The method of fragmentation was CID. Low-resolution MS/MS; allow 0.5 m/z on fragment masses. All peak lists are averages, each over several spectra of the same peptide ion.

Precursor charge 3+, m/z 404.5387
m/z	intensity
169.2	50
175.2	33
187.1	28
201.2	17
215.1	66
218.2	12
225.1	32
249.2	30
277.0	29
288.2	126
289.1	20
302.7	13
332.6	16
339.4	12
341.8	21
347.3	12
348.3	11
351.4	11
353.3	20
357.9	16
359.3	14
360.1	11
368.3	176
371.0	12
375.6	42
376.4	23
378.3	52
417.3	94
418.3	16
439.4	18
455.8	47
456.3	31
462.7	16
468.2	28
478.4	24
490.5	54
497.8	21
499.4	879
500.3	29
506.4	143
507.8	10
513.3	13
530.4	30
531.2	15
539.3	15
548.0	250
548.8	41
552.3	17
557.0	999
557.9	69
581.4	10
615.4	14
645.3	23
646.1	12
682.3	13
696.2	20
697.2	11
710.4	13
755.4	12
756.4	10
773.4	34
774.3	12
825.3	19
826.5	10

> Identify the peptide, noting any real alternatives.
VDSHQDLELR
Estimated confidence: very high

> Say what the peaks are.
175.2 y1; 288.2 y2; 417.3 y3; 530.4 y4; 645.3 y5; 773.4 y6; 455.8 y7++; 499.4 y8++; 557.0 y9++; 215.1 b2; 341.8 b6++; 548.0 y9-H2O++; 187.1 a2; 418.3 y3 iso1; 774.3 y6 iso1

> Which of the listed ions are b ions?
b2 and b6.

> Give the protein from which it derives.
Pre-mRNA-splicing factor spp42 (spp42, O14187), residues 700 to 709.

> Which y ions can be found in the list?
y1, y2, y3, y4, y5, y6, y7, y8 and y9.

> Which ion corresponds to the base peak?
The ion y9++ accounts for m/z 557.0: the last 9 residues (DSHQDLELR), charge 2+.